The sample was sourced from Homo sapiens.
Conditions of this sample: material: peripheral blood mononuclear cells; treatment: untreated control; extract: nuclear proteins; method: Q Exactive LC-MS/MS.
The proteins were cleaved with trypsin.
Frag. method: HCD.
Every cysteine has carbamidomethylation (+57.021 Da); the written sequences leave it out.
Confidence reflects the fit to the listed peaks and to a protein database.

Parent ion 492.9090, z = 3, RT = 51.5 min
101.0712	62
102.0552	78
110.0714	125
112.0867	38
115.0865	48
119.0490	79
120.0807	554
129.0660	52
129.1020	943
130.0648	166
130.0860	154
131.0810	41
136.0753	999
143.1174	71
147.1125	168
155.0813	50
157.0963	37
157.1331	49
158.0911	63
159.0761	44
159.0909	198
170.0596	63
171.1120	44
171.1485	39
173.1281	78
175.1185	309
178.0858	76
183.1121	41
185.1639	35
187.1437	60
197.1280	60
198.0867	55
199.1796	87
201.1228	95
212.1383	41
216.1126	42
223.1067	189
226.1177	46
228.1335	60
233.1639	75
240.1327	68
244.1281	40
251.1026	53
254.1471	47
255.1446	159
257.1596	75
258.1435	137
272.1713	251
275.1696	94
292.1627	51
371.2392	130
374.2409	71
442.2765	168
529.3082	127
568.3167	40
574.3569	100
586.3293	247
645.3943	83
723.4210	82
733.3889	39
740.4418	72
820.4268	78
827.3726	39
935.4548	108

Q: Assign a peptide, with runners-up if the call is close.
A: YSYKDSFGSAVPR
Probability: 99%
Could also be: nothing close

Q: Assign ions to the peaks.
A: {"imm. R-NH3": 112.09, "imm. F": 120.08, "int(SA-CO)": 131.08, "imm. Y": 136.08, "int(AV-CO)": 143.12, "y1-NH3": 158.09, "int(SA)": 159.08, "int(AV)": 171.11, "y1": 175.12, "int(VP)": 197.13, "a2": 223.11, "int(SAV-H2O)": 240.13, "int(KD)": 244.13, "b2": 251.10, "y2-NH3": 255.14, "int(SAV)": 258.14, "y2": 272.17, "int(YK)": 292.16, "y3": 371.24, "y4": 442.28, "y5": 529.31, "y6-H2O": 568.32, "y6": 586.33, "y8": 820.43, "y9": 935.45}

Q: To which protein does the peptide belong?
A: Transcription factor 20 (TCF20, Q9UGU0), residues 707 to 719.

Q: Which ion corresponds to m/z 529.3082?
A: The peak at m/z 529.3082 belongs to y5, i.e. the last 5 residues (SAVPR), charge 1+.

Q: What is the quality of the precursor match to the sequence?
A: Taking 492.9088 as the calculated m/z, the error equals +0.5 ppm.